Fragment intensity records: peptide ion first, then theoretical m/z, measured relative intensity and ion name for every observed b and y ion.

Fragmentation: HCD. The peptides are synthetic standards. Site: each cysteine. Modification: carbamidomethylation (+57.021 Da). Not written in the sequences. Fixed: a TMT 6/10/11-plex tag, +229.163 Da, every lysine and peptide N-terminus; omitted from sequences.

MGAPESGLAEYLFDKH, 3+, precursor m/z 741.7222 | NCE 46
489.269: 100 (b3)
859.418: 34 (b7)
418.232: 32 (b2)
156.077: 27 (y1)
513.335: 18 (y2)
361.211: 16 (b1)
715.365: 15 (b5)
802.397: 10 (b6)
628.362: 5 (y3)
775.430: 5 (y4)
972.502: 4 (b8)
257.171: 3 (y2^2)
1043.539: 3 (b9)
314.684: 2 (y3^2)
388.219: 2 (y4^2)
586.322: 2 (b4)
888.514: 1 (y5)
1172.582: 1 (b10)

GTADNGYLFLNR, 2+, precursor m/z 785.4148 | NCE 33
574.303: 100 (b4)
996.526: 75 (y8)
175.119: 56 (y1)
908.431: 45 (b7)
1021.515: 43 (b8)
745.368: 31 (b6)
1168.584: 24 (b9)
388.239: 19 (b2)
287.192: 18 (b1)
459.276: 13 (b3)
549.314: 13 (y4)
688.346: 13 (b5)
1395.711: 12 (b11)
289.162: 11 (y2)
1182.590: 11 (y10)
402.246: 10 (y3)
882.483: 10 (y7)
1111.553: 9 (y9)
662.398: 8 (y5)
1281.668: 8 (b10)
1283.638: 6 (y11)
825.462: 4 (y6)

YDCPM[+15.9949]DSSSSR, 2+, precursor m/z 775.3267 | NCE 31
523.247: 100 (y5)
508.260: 78 (b2)
1042.393: 33 (y9)
1027.406: 32 (b6)
668.291: 25 (b3)
175.119: 15 (y1)
393.234: 13 (b1)
1157.420: 9 (y10)
882.362: 8 (y8)
638.274: 3 (y6)
1201.470: 3 (b8)
1288.502: 3 (b9)
436.215: 2 (y4)

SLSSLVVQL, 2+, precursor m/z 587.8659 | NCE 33
816.503: 100 (b6)
717.434: 86 (b5)
915.571: 31 (b7)
604.350: 26 (b4)
260.160: 19 (y2)
359.229: 12 (y3)
517.318: 4 (b3)
132.102: 3 (y1)
430.286: 3 (b2)
317.202: 2 (b1)
458.297: 1 (y4)
1043.630: 1 (b8)

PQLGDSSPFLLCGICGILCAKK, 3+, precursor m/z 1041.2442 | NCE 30
740.414: 100 (b5)
914.478: 100 (b7)
1077.685: 100 (y5)
376.276: 50 (y1)
704.414: 50 (y8^2)
964.601: 50 (y4)
1158.599: 50 (b9)
1191.659: 50 (y17^2)
1247.791: 50 (y7)
1271.683: 50 (b10)
1407.822: 50 (y8)

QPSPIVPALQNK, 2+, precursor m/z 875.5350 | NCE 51
358.229: 100 (b1)
542.314: 23 (b3)
376.276: 18 (y1)
490.319: 15 (y2)
455.282: 10 (b2)
752.450: 6 (b5)
618.377: 5 (y3)
731.461: 5 (y4)
899.551: 4 (y6)
639.366: 2 (b4)
802.498: 2 (y5)
851.519: 1 (b6)

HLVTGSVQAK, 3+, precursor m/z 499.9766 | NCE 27
575.371: 100 (y3)
447.313: 97 (y2)
376.276: 48 (y1)
412.745: 34 (b6^2)
824.483: 29 (b6)
579.382: 28 (b3)
526.309: 23 (b8^2)
369.229: 18 (b5^2)
923.551: 18 (b7)
288.189: 13 (y3^2)
480.313: 13 (b2)
340.718: 11 (b4^2)
680.429: 10 (b4)
737.451: 10 (b5)
290.194: 9 (b3^2)
674.440: 8 (y4)
337.724: 7 (y4^2)
367.229: 5 (b1)
462.279: 5 (b7^2)
561.827: 5 (b9^2)
919.541: 4 (y7)
460.274: 3 (y7^2)
818.493: 3 (y6)
224.160: 2 (y2^2)
240.660: 2 (b2^2)
761.472: 2 (y5)